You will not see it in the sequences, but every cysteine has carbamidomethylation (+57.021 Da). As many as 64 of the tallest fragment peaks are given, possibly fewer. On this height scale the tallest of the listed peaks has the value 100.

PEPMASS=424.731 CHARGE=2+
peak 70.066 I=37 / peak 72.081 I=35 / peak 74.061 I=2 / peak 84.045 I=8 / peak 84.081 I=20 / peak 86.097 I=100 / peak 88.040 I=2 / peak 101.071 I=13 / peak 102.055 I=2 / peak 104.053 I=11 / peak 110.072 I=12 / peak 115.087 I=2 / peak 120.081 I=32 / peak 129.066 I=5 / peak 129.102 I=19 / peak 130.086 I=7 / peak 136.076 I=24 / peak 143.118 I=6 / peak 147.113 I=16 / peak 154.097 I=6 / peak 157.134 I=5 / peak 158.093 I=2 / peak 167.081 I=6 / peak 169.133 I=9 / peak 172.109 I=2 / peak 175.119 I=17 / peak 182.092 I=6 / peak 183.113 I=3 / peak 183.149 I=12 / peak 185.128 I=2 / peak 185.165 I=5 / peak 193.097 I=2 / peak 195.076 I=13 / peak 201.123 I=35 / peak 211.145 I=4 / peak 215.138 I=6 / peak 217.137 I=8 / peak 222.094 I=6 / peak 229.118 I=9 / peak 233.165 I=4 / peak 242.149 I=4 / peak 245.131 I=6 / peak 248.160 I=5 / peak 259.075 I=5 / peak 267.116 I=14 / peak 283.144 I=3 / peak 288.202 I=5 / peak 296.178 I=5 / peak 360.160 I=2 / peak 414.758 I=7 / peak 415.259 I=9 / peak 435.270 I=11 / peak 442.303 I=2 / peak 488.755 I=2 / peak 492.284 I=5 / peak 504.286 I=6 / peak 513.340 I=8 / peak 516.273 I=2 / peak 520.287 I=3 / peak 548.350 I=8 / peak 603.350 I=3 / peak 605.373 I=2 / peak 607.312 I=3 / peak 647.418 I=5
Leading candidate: GALDMLTK
Estimated probability: 40%
Other contenders: QLDLMTK (confidence 20%)
More than one peptide fits the precursor and some of the fragments.
Observed mass: 847.447 Da
Assigned peaks for the leading candidate: 147.113: y(1), 248.160: y(2), 492.284: y(4), 607.312: y(5), 129.066: b(2), 242.149: b(3), 129.102: y(1)-H2O, 130.086: y(1)-NH3, 101.071: a(2), 360.160: internal LDM, 74.061: imm. T, 84.081: imm. K-NH3, 86.097: imm. L/I, 88.040: imm. D, 104.053: imm. M

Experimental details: Organism of origin: Nasonia vitripennis. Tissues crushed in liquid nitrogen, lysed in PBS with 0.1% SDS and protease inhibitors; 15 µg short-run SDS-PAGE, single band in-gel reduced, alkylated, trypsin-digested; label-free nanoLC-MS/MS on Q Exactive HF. Enzymatic digestion was performed using trypsin. Instrument = Q Exactive HF.